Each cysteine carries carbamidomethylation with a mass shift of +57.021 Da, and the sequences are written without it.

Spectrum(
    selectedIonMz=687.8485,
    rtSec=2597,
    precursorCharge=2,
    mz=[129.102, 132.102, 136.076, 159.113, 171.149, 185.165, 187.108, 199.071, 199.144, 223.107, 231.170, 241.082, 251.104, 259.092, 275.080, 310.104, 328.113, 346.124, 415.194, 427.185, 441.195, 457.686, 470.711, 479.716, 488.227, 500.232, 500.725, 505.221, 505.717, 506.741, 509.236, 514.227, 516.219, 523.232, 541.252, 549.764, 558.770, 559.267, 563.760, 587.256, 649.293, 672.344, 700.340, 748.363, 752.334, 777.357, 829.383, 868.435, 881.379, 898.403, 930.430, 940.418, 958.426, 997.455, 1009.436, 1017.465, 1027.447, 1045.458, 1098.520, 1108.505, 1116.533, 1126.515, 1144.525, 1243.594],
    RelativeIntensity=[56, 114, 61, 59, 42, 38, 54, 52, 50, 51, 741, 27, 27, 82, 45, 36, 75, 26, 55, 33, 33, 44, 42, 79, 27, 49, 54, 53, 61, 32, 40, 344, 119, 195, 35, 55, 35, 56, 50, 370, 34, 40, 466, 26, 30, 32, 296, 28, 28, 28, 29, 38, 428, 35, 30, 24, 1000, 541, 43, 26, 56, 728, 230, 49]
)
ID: SYQHAIEESVVL
Probability correct: 0.99
Chemical formula: C61H95N15O21
Share of listed intensity explained: 85%
Cleavages seen: 9 of 11
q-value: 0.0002
From protein: Eukaryotic translation initiation factor 3 subunit H (EIF3H, O15372)
Residues: 139-150
Measured neutral mass: 1373.682 Da
Order not fixed by the main ion series: S1-Y2, Q3-H4
Fragment ions:
132.102: y1
231.170: y2
251.104: b2
516.219: b4
587.256: b5
700.340: b6
829.383: b7
415.194: b7++
958.426: b8
479.716: b8++
1045.458: b9
523.232: b9++
1144.525: b10
1243.594: b11
940.418: b8-H2O
470.711: b8-H2O++
1027.447: b9-H2O
514.227: b9-H2O++
1126.515: b10-H2O
563.760: b10-H2O++
223.107: a2
488.227: a4
672.344: a6
930.430: a8
1017.465: a9
1116.533: a10
159.113: int(SV-CO)
171.149: int(VV-CO)
187.108: int(SV)
199.144: int(VV)
241.082: int(EE-H2O)
259.092: int(EE)
328.113: int(EES-H2O)
346.124: int(EES)
136.076: imm Y

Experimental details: The sample material stems from Homo sapiens. Proteolysis: chymotrypsin. The measurements used Q Exactive as the mass spectrometer and HCD for fragmentation.